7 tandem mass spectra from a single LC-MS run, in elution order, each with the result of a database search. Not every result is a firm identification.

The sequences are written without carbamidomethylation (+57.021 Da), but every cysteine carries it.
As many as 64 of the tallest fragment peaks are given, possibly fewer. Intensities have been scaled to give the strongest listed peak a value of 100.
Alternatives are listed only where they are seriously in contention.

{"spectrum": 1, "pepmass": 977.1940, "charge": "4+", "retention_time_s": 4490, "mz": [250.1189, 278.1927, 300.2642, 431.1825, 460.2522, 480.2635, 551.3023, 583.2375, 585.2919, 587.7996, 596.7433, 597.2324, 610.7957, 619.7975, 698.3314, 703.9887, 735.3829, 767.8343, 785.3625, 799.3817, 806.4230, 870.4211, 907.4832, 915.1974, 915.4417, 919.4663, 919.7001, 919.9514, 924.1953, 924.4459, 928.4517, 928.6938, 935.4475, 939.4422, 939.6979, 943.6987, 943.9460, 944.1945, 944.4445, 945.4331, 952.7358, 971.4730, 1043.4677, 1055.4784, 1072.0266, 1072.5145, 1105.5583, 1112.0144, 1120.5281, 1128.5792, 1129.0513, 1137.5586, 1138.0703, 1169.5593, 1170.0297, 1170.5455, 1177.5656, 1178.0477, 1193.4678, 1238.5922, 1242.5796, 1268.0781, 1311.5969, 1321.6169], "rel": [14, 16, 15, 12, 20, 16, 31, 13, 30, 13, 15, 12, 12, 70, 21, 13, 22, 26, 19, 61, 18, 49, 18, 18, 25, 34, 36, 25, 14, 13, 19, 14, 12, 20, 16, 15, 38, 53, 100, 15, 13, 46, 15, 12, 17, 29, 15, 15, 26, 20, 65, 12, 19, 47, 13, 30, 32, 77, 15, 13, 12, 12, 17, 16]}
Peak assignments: y4 (480.26); y5 +A (551.30); y6 +M[Oxidation] (698.33); y7 +T (799.38); y8 +A (870.42); y9 +T (971.47); y10 +T (1072.51); y11 +P (1169.56); y11²⁺ (585.29); y14²⁺ +PTS[Phospho] (767.83); y32³⁺ (1120.53); b26³⁺ (945.43); y7-CH4SO (735.38); y8-CH4SO (806.42); y10-NH3 (1055.48); y12-H3PO4 (1238.59); y12-H3PO4²⁺ (619.80); b11-NH3 (1193.47); b11-H2O²⁺ (596.74); b11-NH3²⁺ (597.23); b22-H3PO4²⁺ (1137.56); b22-H2O²⁺ (1177.57); b22-NH3²⁺ (1178.05); b22-H3PO4²⁺ 13C (1138.07)
What it could be:
1) QHS[Phospho]NPGHAGPFPVVSVHNTTINPTS[Phospho]PTTATM[Oxidation]ANANR[Label:13C(6)] (0.30)
2) QHSNPGHAGPFPVVS[Phospho]VHNTTINPTS[Phospho]PTTATM[Oxidation]ANANR[Label:13C(6)] (0.30)
3) QHSNPGHAGPFPVVSVHNTT[Phospho]INPTS[Phospho]PTTATM[Oxidation]ANANR[Label:13C(6)] (0.15)
4) QHSNPGHAGPFPVVSVHNT[Phospho]TINPTS[Phospho]PTTATM[Oxidation]ANANR[Label:13C(6)] (0.15)
Too few site-determining ions to place the modification firmly.
Source protein: E3 ubiquitin-protein ligase TRIM33 (TRIM33, Q9UPN9)

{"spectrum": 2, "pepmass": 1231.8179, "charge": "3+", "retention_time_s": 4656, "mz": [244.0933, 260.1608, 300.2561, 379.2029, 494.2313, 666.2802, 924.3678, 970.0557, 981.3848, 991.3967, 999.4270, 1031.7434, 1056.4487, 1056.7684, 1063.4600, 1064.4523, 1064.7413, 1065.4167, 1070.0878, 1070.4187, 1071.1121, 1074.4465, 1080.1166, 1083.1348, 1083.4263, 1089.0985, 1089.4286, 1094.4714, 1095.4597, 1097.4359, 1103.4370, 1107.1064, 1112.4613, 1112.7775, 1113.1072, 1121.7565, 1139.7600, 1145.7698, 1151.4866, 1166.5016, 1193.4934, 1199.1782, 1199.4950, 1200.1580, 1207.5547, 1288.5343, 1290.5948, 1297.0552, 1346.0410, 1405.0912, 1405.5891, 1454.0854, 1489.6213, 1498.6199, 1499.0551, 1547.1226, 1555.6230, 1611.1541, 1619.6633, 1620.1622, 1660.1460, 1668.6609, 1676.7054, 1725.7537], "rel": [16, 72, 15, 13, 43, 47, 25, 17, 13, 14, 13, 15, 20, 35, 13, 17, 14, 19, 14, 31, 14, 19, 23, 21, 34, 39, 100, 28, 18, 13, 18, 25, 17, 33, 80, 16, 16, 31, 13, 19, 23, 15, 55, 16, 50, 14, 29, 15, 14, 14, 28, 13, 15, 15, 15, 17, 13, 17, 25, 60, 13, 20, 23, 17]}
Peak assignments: y2 +LQ (260.16); b3 +TR[Label:13C(6)]D (379.20); b4 +D (494.23); b6 +GD (666.28); b8 +EE (924.37); b9 +G (981.38); b10 +L (1094.47); b11 +L (1207.55); b12-H3PO4 (1290.59); b17-H3PO4²⁺ (991.40); b19-H3PO4²⁺ (1112.46); b22-H3PO4²⁺ (1288.53); b23-H3PO4²⁺ (1346.04); b25-H3PO4²⁺ (1454.09); b27-H3PO4²⁺ (1547.12); b30-H3PO4²⁺ (1668.66); int. DGA (244.09)
What it could be:
1) TR[Label:13C(6)]DDGDEEGLLT[Phospho]HS[Phospho]EEELEHSQDTDADDGALQ (0.95)
Calculated mass: 3692.4256 Da
Precursor mass error: +1.7 ppm
Backbone bonds with an ion: 8 of 31
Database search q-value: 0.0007
Source protein: RNA-binding protein Raly (RALY, Q9UKM9)

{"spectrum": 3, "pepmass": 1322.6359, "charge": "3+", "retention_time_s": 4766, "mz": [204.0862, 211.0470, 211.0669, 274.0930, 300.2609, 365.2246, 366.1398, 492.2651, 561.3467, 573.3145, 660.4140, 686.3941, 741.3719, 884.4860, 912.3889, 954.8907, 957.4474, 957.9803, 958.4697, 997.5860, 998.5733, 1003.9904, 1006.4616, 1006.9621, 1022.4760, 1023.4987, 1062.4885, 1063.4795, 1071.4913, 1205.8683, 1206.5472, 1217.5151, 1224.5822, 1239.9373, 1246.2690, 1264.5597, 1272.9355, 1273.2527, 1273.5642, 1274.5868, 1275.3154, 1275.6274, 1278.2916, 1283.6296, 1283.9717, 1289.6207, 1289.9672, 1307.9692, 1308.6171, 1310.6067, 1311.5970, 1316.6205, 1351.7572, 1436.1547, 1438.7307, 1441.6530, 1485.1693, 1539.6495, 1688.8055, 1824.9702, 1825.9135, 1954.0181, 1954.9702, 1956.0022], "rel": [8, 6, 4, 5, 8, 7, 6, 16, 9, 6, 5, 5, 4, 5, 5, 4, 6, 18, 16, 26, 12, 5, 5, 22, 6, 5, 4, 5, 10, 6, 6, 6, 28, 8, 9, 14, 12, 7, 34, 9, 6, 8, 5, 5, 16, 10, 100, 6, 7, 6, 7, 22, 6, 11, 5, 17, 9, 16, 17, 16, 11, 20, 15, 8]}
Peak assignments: y4 (492.27); y17²⁺ (1006.96); y18²⁺ +E (1071.49); y22²⁺ (1264.56); y27²⁺ (1485.17); b5 (573.31); b6 +L (686.39); b8 +PT (884.49); b9 +I (997.59); b13 (1351.76); b18 (1824.97); b19 +E (1954.02); b25²⁺ (1283.63); y17-H3PO4²⁺ (957.98); y18-H3PO4²⁺ (1022.48); y18-H2O²⁺ (1062.49); y27-H3PO4²⁺ (1436.15); b32-H3PO4²⁺ (1688.81); parent-H3PO4³⁺ (1289.97); parent-H2O³⁺ (1316.62)
What it could be:
1) TPPR[Label:13C(6)]DLPTIPGVTSPSSDEPPMEASQSHLR[Label:13C(6)]NS[Phospho]PEDK[Label:2H(4)] (0.70)
2) TPPR[Label:13C(6)]DLPTIPGVTSPSSDEPPMEASQS[Phospho]HLR[Label:13C(6)]NSPEDK[Label:2H(4)] (0.15)
3) TPPR[Label:13C(6)]DLPTIPGVTSPSSDEPPMEAS[Phospho]QSHLR[Label:13C(6)]NSPEDK[Label:2H(4)] (0.05)
Too few site-determining ions to place the modification firmly.
Source protein: Eukaryotic translation initiation factor 4E-binding protein 1 (EIF4EBP1, Q13541)

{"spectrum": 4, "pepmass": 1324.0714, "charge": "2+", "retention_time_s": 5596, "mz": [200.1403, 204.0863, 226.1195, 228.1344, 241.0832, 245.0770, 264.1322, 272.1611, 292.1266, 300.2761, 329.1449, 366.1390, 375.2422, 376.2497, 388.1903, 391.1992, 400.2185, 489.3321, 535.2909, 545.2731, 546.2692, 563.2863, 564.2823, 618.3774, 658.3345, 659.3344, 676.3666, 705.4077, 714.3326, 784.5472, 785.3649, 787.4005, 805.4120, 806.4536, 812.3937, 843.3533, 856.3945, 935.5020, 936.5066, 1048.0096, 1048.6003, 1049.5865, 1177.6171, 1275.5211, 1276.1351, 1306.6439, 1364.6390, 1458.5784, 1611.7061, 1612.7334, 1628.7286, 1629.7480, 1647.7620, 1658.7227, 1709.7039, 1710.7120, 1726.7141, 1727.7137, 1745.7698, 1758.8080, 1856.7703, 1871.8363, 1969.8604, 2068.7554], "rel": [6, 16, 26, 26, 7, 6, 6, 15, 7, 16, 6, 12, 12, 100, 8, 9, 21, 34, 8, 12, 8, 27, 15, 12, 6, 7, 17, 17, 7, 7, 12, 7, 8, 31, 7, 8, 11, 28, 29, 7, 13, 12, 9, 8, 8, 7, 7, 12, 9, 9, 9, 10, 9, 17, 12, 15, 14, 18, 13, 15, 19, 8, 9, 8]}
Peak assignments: y3 +PQK[Label:2H(4)] (376.25); y4 +L (489.33); y5 +E (618.38); y6 +S (705.41); y7 +T (806.45); y8 +E (935.50); y9 +I (1048.60); y10 +E (1177.62); y11 +E (1306.64); b3 +TAV (272.16); b4 +Q (400.22); b5 +Y (563.29); b6 +I (676.37); b7 +E (805.41); y14-NH3 (1658.72); b5-H2O (545.27); b6-NH3 (659.33); b7-H2O (787.40); a5 (535.29); int. VQ-CO (200.14); int. PQ (226.12); int. VQ (228.13); int. VQY (391.20); y8 13C (936.51)
What it could be:
1) TAVQYIES[Phospho]S[Phospho]DSEEIETSELPQK[Label:2H(4)] (0.35)
2) TAVQYIESS[Phospho]DS[Phospho]EEIETSELPQK[Label:2H(4)] (0.35)
3) TAVQYIES[Phospho]SDS[Phospho]EEIETSELPQK[Label:2H(4)] (0.30)
Too few site-determining ions to place the modification firmly.
Source protein: Helicase-like transcription factor (HLTF, Q14527)

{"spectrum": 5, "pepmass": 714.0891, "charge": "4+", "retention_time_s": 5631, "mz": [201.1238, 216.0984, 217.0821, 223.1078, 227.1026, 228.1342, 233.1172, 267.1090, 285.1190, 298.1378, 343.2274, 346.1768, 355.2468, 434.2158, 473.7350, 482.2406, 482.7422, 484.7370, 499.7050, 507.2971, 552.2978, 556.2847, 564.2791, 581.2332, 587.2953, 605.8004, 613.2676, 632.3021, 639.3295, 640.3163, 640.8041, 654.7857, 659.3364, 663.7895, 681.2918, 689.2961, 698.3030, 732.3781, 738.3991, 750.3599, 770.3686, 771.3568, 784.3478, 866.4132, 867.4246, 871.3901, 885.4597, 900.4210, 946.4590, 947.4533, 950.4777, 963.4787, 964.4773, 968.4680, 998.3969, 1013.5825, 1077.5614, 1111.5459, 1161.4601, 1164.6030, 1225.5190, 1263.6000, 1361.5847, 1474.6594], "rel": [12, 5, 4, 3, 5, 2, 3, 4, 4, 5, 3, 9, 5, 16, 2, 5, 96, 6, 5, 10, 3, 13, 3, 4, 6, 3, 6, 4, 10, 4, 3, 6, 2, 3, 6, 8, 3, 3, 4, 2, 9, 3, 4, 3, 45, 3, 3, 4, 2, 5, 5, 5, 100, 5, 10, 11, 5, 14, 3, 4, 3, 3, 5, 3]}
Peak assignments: y4 (552.30); y5 +S (639.33); y6 +M (770.37); y7 +P (867.42); y7²⁺ (434.22); y8 +P (964.48); y8²⁺ (482.74); y9 +L (1077.56); y10 +S (1164.60); b2 +LS (201.12); b12 (1361.58); b12²⁺ (681.29); b13 +I (1474.66); y8-H2O (946.46); y8-NH3 (947.45); y8-H2O²⁺ (473.74); b3-H2O (346.18); b9-H3PO4 (950.48); b12-H3PO4 (1263.60); b12-H3PO4²⁺ (632.30); int. NT (216.10); int. TD (217.08); int. IN (228.13)
What it could be:
1) LSYPPHSVS[Phospho]PTDINTSLPPMSSFHR[Label:13C(6)] (0.65)
2) LSYPPHS[Phospho]VSPTDINTSLPPMSSFHR[Label:13C(6)] (0.15)
3) LSYPPHSVSPT[Phospho]DINTSLPPMSSFHR[Label:13C(6)] (0.10)
Too few site-determining ions to place the modification firmly.
Source protein: Transcription factor 12 (TCF12, Q99081)

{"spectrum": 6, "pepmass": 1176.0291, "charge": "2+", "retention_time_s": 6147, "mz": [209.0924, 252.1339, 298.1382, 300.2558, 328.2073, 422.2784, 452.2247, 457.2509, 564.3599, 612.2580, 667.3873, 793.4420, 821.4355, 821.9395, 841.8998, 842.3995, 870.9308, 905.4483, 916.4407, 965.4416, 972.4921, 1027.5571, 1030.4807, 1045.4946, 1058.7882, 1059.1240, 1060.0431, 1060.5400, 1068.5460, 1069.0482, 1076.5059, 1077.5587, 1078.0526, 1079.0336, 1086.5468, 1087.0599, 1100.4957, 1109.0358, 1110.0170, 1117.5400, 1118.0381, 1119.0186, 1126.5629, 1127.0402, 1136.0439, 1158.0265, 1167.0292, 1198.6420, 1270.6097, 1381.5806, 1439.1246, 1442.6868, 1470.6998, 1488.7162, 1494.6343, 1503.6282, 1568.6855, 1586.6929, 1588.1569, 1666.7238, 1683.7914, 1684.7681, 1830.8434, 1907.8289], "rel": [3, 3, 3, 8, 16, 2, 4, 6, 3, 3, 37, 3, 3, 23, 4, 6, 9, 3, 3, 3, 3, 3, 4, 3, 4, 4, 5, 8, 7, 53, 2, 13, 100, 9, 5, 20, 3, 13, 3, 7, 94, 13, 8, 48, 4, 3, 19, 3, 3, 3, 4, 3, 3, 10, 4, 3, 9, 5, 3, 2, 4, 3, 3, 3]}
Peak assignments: y2 +FR[Label:13C(6)] (328.21); y3 +E (457.25); y5 +PL (667.39); y14²⁺ (870.93); y11-H3PO4 (1270.61); y14-H3PO4²⁺ (821.94); y15-H3PO4²⁺ (905.45); b14-H3PO4 (1586.69); parent-H3PO4²⁺ (1127.04); parent-H2O²⁺ (1167.03)
What it could be:
1) ELSNS[Phospho]PLR[Label:13C(6)]ENSFGS[Phospho]PLEFR[Label:13C(6)] (0.80)
2) ELS[Phospho]NSPLR[Label:13C(6)]ENSFGS[Phospho]PLEFR[Label:13C(6)] (0.05)
Too few site-determining ions to place the modification firmly.
Source protein: Serine/arginine repetitive matrix protein 2 (SRRM2, Q9UQ35)

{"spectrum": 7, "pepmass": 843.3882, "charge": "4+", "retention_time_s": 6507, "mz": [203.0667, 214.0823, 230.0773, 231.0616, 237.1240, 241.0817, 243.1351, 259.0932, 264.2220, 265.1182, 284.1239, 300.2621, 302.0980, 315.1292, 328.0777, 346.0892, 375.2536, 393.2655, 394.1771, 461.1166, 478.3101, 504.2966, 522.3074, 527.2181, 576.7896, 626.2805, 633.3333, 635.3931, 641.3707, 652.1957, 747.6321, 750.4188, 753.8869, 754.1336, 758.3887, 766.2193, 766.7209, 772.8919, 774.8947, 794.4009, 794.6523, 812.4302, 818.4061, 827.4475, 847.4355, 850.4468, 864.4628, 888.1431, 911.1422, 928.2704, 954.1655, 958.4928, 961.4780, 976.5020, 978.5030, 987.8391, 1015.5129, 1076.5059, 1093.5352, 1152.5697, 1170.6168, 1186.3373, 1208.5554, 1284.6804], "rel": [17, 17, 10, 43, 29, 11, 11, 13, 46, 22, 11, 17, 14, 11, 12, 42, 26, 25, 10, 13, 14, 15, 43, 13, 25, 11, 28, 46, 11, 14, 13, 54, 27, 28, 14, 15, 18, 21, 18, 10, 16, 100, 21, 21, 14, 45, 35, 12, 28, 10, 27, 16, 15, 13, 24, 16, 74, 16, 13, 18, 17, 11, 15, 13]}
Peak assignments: y4 (478.31); y5 +Y (641.37); y6 +W (827.45); y7 +M (958.49); y8 +G (1015.51); y9 +H (1152.57); y9²⁺ (576.79); y10²⁺ +L (633.33); y13²⁺ +PAD (774.89); y14²⁺ +S (818.41); y21³⁺ (812.43); y22³⁺ +N (850.45); y23³⁺ +L (888.14); b3-H3PO4 (214.08); b4-H3PO4 (315.13); int. PAD (284.12)
What it could be:
1) SGS[Phospho]TES[Phospho]LNPR[Label:13C(6)]PQTTISPADLHGMWYPTVR[Label:13C(6)] (0.15)
2) S[Phospho]GSTES[Phospho]LNPR[Label:13C(6)]PQTTISPADLHGMWYPTVR[Label:13C(6)] (0.15)
3) SGS[Phospho]TESLNPR[Label:13C(6)]PQT[Phospho]TISPADLHGMWYPTVR[Label:13C(6)] (0.10)
4) SGS[Phospho]TESLNPR[Label:13C(6)]PQTT[Phospho]ISPADLHGMWYPTVR[Label:13C(6)] (0.10)
Too few site-determining ions to place the modification firmly.

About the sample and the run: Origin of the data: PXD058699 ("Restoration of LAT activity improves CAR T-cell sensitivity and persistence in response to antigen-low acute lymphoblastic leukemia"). Origin (species): Homo sapiens. The sample: strain: Jurkat (CD22BBz CAR clone) co-incubated with NALM6; material: cells; time: 15 min co-incubation; extract: phosphopeptides (TiO2 and Fe-NTA enrichment); fraction: high pH fraction 5. Proteolysis: trypsin. Acquisition details: instrument Q Exactive HF-X, fragmentation HCD.